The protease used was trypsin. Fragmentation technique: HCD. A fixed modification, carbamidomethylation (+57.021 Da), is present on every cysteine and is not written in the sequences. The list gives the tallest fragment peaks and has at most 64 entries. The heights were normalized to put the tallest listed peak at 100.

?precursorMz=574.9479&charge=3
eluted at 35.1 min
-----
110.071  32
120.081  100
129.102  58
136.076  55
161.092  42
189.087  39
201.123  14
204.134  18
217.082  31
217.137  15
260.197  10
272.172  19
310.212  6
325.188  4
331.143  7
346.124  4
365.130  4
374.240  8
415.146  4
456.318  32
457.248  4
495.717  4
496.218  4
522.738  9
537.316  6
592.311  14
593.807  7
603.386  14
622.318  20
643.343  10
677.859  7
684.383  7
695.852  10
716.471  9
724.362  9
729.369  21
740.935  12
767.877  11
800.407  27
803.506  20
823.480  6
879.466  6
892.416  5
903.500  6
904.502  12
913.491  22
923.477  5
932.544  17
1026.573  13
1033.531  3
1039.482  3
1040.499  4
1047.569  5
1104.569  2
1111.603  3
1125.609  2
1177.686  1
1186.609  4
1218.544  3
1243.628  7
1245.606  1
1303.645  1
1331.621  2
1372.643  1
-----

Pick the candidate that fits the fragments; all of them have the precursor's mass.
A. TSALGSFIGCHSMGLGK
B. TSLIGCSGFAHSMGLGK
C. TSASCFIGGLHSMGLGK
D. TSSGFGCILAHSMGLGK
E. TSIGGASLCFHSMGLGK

Candidate D: TSSGFGCILAHSMGLGK. b and y ion matches: 7 for A, 8 for B, 7 for C, 16 for D and 7 for E.

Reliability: 99%
Assigned peaks:
120.081,imm(F)
129.102,y1-H2O
161.092,a2
189.087,b2
110.071,imm(H)
800.407,y8
913.491,y9
729.369,y7
622.318,y12^2
204.134,y2
592.311,y6
1026.573,y10
767.877,y15^2
695.852,y13^2
724.362,y14^2
374.240,y4
331.143,int. GCI
593.807,y11^2
1243.628,y12
1186.609,y11
365.130,int. FGC
457.248,y9^2